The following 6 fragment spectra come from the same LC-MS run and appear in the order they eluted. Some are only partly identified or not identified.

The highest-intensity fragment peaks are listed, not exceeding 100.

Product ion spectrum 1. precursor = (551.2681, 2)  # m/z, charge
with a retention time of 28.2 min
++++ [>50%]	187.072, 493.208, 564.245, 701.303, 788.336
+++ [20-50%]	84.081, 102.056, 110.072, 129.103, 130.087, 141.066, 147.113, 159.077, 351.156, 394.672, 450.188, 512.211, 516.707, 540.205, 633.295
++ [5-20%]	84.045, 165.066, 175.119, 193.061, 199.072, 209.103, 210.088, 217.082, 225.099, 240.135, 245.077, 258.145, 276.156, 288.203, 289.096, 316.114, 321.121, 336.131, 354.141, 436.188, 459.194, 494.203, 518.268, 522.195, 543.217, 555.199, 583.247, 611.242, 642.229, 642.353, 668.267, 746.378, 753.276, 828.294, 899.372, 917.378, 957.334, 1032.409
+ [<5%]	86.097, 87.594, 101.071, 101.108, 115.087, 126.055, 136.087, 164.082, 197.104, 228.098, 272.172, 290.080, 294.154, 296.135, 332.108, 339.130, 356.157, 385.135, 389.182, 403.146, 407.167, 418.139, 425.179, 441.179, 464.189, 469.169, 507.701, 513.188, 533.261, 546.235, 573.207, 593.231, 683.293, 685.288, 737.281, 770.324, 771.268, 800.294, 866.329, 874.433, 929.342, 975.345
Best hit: [Acetyl]-QGQIDNQTR (30%)
Ions assigned:
mz,ion
84.045,immonium Q-NH3
86.097,immonium L/I
101.071,immonium Q
175.119,y_1
210.088,b_2-H2O
228.098,b_2
339.130,b_3-NH3
356.157,b_3
518.268,y_4
633.295,y_5
746.378,y_6
874.433,y_7

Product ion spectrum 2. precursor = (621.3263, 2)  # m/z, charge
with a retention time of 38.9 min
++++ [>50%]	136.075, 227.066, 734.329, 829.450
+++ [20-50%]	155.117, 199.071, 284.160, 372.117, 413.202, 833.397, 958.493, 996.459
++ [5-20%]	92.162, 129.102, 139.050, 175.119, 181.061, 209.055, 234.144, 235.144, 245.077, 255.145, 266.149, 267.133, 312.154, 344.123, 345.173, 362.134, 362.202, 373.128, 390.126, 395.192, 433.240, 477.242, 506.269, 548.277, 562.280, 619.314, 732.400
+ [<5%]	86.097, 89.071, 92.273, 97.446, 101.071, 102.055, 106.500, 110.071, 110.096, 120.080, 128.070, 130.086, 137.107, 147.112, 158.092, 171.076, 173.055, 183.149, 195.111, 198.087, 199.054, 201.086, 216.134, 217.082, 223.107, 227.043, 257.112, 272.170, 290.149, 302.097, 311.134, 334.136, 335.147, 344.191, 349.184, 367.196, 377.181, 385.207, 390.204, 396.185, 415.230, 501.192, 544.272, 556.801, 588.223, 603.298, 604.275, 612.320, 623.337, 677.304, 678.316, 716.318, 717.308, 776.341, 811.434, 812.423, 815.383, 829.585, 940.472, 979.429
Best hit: [Delta:H(2)C(2)]-EKEPIAASTNR (70%)
Ions assigned:
mz,ion
86.097,immonium L/I
102.055,immonium E
128.070,a_1
158.092,y_1-NH3
175.119,y_1
266.149,b_2-H2O
267.133,b_2-NH3
284.160,b_2
385.207,a_3
390.204,y_3
395.192,b_3-H2O
413.202,b_3
415.230,y_8++
477.242,y_4
548.277,y_5
612.320,parent-H2O++
619.314,y_6
623.337,b_5
732.400,y_7
811.434,y_8-H2O
812.423,y_8-NH3
829.450,y_8
958.493,y_9

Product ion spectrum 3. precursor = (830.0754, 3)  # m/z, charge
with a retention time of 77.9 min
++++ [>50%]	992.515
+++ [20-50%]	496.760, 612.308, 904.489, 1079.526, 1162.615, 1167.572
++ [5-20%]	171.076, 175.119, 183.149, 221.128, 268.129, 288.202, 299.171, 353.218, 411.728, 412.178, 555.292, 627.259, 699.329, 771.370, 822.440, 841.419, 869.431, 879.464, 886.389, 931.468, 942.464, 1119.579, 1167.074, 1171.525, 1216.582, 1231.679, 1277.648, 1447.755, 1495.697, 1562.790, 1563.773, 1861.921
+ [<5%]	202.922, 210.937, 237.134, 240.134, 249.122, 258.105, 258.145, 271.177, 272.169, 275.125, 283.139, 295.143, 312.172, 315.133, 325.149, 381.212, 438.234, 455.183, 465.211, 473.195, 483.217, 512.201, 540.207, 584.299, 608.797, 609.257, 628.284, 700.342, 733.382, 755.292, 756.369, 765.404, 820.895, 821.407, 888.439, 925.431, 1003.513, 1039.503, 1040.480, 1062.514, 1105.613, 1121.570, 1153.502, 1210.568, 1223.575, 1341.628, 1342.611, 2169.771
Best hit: GPPAPAPAPGGGGGHRYC[Carbamidomethyl]RLC[Carbamidomethyl]NIR (30%) / C[Carbamidomethyl]KPVMIITEYMENGSLDAFLR as its M+1 isotope (10%)
Ions assigned under the best match:
mz,ion
175.119,y_1
271.177,y_2-NH3
288.202,y_2
942.464,y_17-NH3++
1167.572,y_22++

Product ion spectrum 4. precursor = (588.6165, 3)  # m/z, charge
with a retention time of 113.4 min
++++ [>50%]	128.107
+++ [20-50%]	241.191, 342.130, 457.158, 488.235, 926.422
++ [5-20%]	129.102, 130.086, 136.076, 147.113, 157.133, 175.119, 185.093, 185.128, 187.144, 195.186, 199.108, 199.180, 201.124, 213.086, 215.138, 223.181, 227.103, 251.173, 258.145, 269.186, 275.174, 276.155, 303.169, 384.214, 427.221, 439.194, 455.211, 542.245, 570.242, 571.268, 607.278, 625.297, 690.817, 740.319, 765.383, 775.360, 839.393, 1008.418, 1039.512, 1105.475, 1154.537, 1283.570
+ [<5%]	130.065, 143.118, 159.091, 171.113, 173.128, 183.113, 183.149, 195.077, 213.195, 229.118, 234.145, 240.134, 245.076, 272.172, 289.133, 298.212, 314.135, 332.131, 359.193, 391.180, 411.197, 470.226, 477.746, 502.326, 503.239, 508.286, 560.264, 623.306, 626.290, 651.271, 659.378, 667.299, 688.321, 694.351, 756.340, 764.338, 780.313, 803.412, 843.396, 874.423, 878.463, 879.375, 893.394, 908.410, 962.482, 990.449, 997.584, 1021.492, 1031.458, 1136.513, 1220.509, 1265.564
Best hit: [Acetyl]-LLDPEDISVDHPDEK (85%)
PTMs: acetylation on the N-terminus
Elemental formula: C76H118N18O30
Calculated mass: 1762.8261 Da
Error: +0.9 ppm
Protein match: Spectrin beta chain, non-erythrocytic 1 (Sptbn1, Q62261)
Protein positions: 250-264
Species: Mus musculus
Ions assigned:
mz,ion
128.107,a_1
129.102,y_1-H2O
130.086,y_1-NH3
147.113,y_1
173.128,int IS-CO
183.113,int IS-H2O
185.093,int DP-CO
199.108,int PE-CO
201.124,int IS
213.086,int DP
227.103,int PE
229.118,int LD
241.191,a_2
245.076,int ED
251.173,b_2-H2O
258.145,y_2-H2O
269.186,b_2
276.155,y_2
342.130,int DPE
384.214,b_3
391.180,y_3
411.197,y_7-H2O++
439.194,int SVDH
455.211,int LDPE
457.158,int DPED
470.226,y_4-H2O
488.235,y_4
542.245,int PEDIS
607.278,y_5-H2O
625.297,y_5
690.817,y_12++
740.319,y_6
839.393,y_7
908.410,y_8-H2O
926.422,y_8
1021.492,y_9-H2O
1039.512,y_9
1136.513,y_10-H2O
1154.537,y_10
1265.564,y_11-H2O
1283.570,y_11

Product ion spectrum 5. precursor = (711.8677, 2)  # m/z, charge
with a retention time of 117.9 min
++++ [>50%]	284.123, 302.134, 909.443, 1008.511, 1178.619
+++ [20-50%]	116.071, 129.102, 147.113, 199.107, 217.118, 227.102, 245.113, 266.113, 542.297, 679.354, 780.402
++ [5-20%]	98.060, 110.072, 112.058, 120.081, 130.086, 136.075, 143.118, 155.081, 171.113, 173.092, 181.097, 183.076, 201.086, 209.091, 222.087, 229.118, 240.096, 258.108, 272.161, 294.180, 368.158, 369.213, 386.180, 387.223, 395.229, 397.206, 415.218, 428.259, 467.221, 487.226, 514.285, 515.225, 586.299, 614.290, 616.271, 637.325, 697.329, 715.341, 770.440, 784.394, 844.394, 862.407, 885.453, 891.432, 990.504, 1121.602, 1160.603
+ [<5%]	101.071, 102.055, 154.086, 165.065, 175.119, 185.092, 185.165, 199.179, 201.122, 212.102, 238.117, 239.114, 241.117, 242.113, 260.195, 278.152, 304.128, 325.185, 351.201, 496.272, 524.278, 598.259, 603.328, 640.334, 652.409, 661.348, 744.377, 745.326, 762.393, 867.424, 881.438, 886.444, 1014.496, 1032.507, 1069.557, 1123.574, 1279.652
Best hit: [Acetyl]-TTGIVETHFTFK (90%)
PTMs: acetylation on the N-terminus
Elemental formula: C66H99N15O20
Calculated mass: 1421.7191 Da
Error: +1.2 ppm
Ions assigned:
mz,ion
102.055,immonium E
110.072,immonium H
116.071,a_1
120.081,immonium F
129.102,y_1-H2O
130.086,y_1-NH3
143.118,int GI-CO
147.113,y_1
171.113,int GI
201.122,int VE-CO
217.118,a_2
227.102,b_2-H2O
229.118,int VE
239.114,int TH
245.113,b_2
272.161,int TGI
284.123,b_3-H2O
294.180,y_2
302.134,b_3
368.158,int ETH
386.180,int THF
387.223,a_4
395.229,y_3
397.206,b_4-H2O
415.218,b_4
467.221,int VETH
487.226,int THFT
496.272,b_5-H2O
514.285,b_5
515.225,int ETHF
542.297,y_4
640.334,y_11++
661.348,y_5-H2O
679.354,y_5
744.377,b_7
762.393,y_6-H2O
780.402,y_6
881.438,b_8
891.432,y_7-H2O
909.443,y_7
990.504,y_8-H2O
1008.511,y_8
1121.602,y_9
1160.603,y_10-H2O
1178.619,y_10

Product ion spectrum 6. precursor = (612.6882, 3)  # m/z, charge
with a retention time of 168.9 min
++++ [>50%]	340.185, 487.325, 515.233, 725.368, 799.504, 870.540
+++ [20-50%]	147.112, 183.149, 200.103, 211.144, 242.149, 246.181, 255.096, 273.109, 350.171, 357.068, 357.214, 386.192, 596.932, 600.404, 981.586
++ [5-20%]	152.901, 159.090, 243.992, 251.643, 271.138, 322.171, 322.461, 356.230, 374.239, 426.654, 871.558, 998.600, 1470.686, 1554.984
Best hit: [Acetyl]-ETLEPLIQAAQLLQVK (90%)
PTMs: acetylation on the N-terminus
Elemental formula: C83H142N20O26
Calculated mass: 1835.0404 Da
Error: +1.3 ppm
Protein match: Unconventional myosin-Va (Myo5a, Q99104)
Protein positions: 1740-1755
Species: Mus musculus
Ions assigned:
mz,ion
147.112,y_1
183.149,int PL-CO
200.103,int QA
211.144,int PL
242.149,int IQ
246.181,y_2
255.096,b_2-H2O
271.138,int QAA
273.109,b_2
340.185,int LEP
356.230,y_3-H2O
357.214,y_3-NH3
374.239,y_3
386.192,b_3
487.325,y_4
515.233,b_4
600.404,y_5
725.368,b_6
799.504,y_7
870.540,y_8
998.600,y_9

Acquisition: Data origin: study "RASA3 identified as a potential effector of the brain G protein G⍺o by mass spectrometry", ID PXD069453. Sampled organism(s): Mus musculus. The study asks whether activated Gαo directly binds effector proteins in the brain. Gαo complexes were immunopurified from mouse brain lysates pretreated with GDP or GTPγS, with control IgG immunoprecipitations as negative controls, in triplicate, and analysed by LC-MS/MS to find proteins enriched with active Gαo. The digest was prepared with trypsin. Acquisition details: instrument Q Exactive Plus, fragmentation HCD.